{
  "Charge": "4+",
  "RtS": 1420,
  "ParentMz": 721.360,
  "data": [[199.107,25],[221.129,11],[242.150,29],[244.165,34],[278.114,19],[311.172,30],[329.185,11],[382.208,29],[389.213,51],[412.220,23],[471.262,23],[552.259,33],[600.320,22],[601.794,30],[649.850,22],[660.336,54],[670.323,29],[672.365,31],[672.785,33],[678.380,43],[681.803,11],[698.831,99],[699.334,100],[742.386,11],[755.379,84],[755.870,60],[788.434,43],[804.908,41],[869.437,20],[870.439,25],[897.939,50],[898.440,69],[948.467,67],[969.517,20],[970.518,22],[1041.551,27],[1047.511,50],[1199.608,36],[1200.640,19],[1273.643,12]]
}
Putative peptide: KTFPTVNPTTGEVIGHVAEGDRADVDR as its M+1 isotope
Conf.: leaning, 80%
Alternatives: KTFPTVN[+0.9840]PTTGEVIGHVAEGDRADVDR, doubtful, 10%
Deamidation and a 13C precursor both add about 1 Da.
Taxon: Homo sapiens; Precursor neutral mass: 2881.411 Da (M+1 peak)
Marked peaks (first sequence): int(PT) at 199.107, int(VNP) at 311.172, b6-NH3^2 at 329.185, y3 at 389.213, int(PTVN) at 412.220, y10^2 at 552.259, y11^2 at 601.794, b19^3 at 660.336, y12^2 at 670.323, y13^2 at 698.831, y13^2 isotope at 699.334, y14^2 at 755.379, b7 at 788.434, y15^2 at 804.908, y16^2 at 869.437, y17^2 at 897.939, y17^2 isotope at 898.440, y18^2 at 948.467, b9-NH3 at 969.517, b9-NH3 isotope at 970.518, y20^2 at 1047.511, b12 at 1273.643

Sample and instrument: In terms of species, the sample is from Homo sapiens. Sample conditions: material: lung tissue; clinical group: lung squamous cell carcinoma tumor; method: label-free LC-MS/MS, Q Exactive, basic reversed-phase fractionation; fraction: bRPLC fraction 03. Protein cleavage by trypsin. Fragmentation by HCD.